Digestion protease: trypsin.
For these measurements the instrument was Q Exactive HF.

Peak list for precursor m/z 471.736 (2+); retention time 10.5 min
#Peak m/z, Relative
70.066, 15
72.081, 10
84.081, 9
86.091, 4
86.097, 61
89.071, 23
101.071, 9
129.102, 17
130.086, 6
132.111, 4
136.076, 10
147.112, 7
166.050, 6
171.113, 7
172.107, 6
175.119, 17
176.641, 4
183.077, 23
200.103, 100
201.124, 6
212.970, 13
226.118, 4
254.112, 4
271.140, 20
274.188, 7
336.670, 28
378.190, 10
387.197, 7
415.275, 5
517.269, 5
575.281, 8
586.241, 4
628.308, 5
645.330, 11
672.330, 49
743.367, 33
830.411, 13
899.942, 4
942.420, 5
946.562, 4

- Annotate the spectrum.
  P immonium 70.066 | Q immonium 101.071 | a2 172.107 | y1 175.119 | b2-NH3 183.077 | b2 200.103 | b3-NH3 254.112 | b3 271.140 | y6^2+ 336.670 | y3 387.197 | y5 575.281 | y6 672.330 | y7 743.367

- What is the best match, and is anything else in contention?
  AQAPSTPDR (prob. 99%)